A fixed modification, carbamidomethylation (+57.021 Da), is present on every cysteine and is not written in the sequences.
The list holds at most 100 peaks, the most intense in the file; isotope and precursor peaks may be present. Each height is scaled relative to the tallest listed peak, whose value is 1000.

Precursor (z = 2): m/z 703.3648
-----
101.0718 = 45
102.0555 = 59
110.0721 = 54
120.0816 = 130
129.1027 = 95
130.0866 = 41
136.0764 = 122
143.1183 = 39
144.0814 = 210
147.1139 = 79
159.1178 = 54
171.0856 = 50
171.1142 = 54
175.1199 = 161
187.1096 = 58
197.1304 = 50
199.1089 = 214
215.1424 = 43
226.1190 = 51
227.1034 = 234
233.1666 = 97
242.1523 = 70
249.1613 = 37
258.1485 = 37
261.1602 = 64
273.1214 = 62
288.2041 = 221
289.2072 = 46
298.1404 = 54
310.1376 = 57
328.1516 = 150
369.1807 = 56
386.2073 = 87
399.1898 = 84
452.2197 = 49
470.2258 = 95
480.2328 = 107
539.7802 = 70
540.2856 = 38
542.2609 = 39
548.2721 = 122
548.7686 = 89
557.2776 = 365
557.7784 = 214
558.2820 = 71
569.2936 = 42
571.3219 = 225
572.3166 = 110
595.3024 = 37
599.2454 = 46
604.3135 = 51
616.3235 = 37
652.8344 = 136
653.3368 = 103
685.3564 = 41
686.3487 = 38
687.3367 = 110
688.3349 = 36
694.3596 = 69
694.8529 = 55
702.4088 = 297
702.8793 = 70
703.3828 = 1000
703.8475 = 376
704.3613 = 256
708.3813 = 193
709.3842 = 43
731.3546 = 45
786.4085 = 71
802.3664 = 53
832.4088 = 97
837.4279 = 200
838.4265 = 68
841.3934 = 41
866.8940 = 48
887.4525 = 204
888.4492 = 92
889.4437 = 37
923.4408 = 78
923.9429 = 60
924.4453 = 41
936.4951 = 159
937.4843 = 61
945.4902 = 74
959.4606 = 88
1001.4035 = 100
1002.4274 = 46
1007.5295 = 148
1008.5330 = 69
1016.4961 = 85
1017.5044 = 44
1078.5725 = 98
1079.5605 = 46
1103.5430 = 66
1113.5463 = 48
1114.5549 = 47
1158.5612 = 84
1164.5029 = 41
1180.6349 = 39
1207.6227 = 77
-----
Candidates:
- TPEAAVEHPEAVR, probability 0.99
Molecular formula: C60H96N18O21; Mass error: +10.9 ppm; Share of listed intensity explained: 30%; Cleavages seen: 9 of 12; Observed mass: 1404.715 Da; Order taken from the database: P9-V12
Fragment ions:
- 102.0555: imm. E
- 110.0721: imm. H
- 171.1142: a2
- 175.1199: y1
- 199.1089: b2
- 242.1523: internal AAV
- 298.1404: internal PEA
- 310.1376: b3-H2O
- 328.1516: b3
- 369.1807: internal PEAA
- 399.1898: b4
- 452.2197: b5-H2O
- 470.2258: b5
- 539.7802: y10^2+
- 540.2856: y10^2+ M+1
- 569.2936: b6
- 571.3219: y5
- 595.3024: y11-H2O^2+
- 604.3135: y11^2+
- 652.8344: y12^2+
- 653.3368: y12^2+ M+1
- 694.3596: prec-H2O^2+
- 694.8529: prec-NH3^2+
- 708.3813: y6
- 709.3842: y6 M+1
- 837.4279: y7
- 838.4265: y7 M+1
- 936.4951: y8
- 1007.5295: y9
- 1008.5330: y9 M+1
- 1078.5725: y10
- 1207.6227: y11

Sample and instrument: The biological source of the sample is Homo sapiens. Cleavage enzyme: trypsin. The fragmentation method was HCD, and the measurements were made on Q Exactive HF.